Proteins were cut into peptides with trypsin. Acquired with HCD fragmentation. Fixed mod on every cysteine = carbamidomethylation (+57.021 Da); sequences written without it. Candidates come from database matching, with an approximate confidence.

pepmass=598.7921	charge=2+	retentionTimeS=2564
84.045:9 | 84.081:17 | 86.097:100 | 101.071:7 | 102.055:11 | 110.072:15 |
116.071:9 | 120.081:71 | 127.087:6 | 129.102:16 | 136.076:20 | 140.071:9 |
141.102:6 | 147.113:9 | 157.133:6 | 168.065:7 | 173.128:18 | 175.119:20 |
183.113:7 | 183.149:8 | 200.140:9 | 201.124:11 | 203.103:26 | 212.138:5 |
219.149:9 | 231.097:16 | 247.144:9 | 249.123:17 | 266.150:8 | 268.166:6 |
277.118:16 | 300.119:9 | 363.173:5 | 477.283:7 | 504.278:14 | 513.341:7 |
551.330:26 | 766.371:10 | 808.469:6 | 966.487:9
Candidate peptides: {"TESIFDLSER": "90%"}
Modifications: none | Calculated mass: 1195.5721 Da | Precursor mass error: -2.0 ppm | Explained intensity: 56% | Bond coverage: 4 of 9 | Measured neutral mass: 1195.570 Da
Ion assignments: 84.045 (imm E-H2O), 86.097 (imm L/I), 102.055 (imm E), 120.081 (imm F), 173.128 (int SI-CO), 175.119 (y1+), 183.113 (int SI-H2O), 201.124 (int SI), 203.103 (a2+), 231.097 (b2+), 300.119 (b3-H2O+), 504.278 (y4+), 766.371 (y6+), 966.487 (y8+)